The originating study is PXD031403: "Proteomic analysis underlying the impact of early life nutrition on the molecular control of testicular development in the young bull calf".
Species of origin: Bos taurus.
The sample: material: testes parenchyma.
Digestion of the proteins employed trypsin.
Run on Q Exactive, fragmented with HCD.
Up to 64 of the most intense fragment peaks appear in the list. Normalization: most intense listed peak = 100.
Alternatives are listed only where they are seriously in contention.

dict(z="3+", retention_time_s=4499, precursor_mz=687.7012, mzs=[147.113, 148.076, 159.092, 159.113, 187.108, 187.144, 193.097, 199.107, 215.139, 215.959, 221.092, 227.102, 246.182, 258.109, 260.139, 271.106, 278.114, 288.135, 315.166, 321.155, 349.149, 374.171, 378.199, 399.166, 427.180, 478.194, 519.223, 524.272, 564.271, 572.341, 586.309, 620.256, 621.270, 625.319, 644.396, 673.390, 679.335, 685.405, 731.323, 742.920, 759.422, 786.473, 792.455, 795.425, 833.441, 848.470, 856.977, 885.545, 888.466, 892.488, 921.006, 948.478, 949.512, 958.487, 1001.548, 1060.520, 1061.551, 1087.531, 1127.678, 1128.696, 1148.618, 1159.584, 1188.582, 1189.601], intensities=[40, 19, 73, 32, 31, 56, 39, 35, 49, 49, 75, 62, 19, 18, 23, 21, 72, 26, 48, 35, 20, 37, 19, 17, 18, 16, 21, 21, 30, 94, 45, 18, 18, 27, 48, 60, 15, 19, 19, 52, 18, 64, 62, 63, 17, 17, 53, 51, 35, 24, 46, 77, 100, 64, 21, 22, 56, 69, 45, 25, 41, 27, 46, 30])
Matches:
1. YGGAEVDELGK(cam)VLTPTQVK (75%)
Observed mass: 2060.082 Da
Matched peaks: y1 = 147.113; a2 = 193.097; b2 = 221.092; y2 = 246.182; internal GAE = 258.109; b3 = 278.114; a4 = 321.155; b4 = 349.149; b5 = 478.194; y5 = 572.341; y6 = 673.390; y12 2+ = 685.405; y13 2+ = 742.920; y7 = 786.473; y14 2+ = 792.455; y15-NH3 2+ = 848.470; y15 2+ = 856.977; y8 = 885.545; y16 2+ = 892.488; y17 2+ = 921.006; y18 2+ = 949.512; y10 = 1127.678